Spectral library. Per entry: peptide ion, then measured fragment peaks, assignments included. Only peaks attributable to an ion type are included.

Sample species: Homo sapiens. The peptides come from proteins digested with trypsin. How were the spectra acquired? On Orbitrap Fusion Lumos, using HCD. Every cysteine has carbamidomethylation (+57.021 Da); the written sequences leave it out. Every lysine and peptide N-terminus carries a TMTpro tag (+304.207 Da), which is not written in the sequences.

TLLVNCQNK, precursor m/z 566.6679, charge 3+
214.118 4 int. VN
275.081 8 int. NC
289.096 5 int. CQ
305.214 17 tag ion
374.149 2 int. VNC
403.139 3 int. NCQ
406.262 20 b1+
418.717 3 y4-NH3++
427.230 2 y4++
451.320 34 y1+
491.352 5 a2+
501.335 5 b2-H2O+
519.347 60 b2+
547.352 2 y2-H2O+
548.337 7 y2-NH3+
604.436 10 a3+
632.431 100 b3+
675.410 2 y3-H2O+
676.396 13 y3-NH3+
693.422 11 y3+
703.504 4 a4+
731.499 35 b4+
817.548 2 a5+
836.427 2 y4-NH3+
845.542 14 b5+
853.452 5 y4+
950.469 2 y5-NH3+
967.494 2 y5+
1005.572 2 b6+
Posterior probability: 99%

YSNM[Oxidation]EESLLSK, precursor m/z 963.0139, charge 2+
305.214 6 tag ion
440.283 7 a1+
451.320 11 y1+
468.278 12 b1+
538.352 20 y2+
555.310 6 b2+
641.358 4 a3+
651.436 11 y3+
669.352 5 b3+
752.390 3 b4-CH4SO+
764.519 7 y4+
816.386 2 b4+
851.551 10 y5+
881.430 4 b5-CH4SO+
931.013 100 parent-CH4SO++
945.430 3 b5+
954.006 3 parent-H2O++
980.594 6 y6+
1010.474 6 b6-CH4SO+
1074.471 4 b6+
1091.622 1 y7-H2O+
1097.505 6 b7-CH4SO+
1109.636 4 y7+
1143.493 1 b7-H2O+
1161.505 5 b7+
1192.673 3 y8-CH4SO+
1210.589 7 b8-CH4SO+
1256.579 3 b8-H2O+
1274.587 4 b8+
1306.714 2 y9-CH4SO+
1323.673 8 b9-CH4SO+
1387.671 5 b9+
1393.748 5 y10-CH4SO+
1410.707 3 b10-CH4SO+
1457.745 2 y10+
Posterior probability: 99%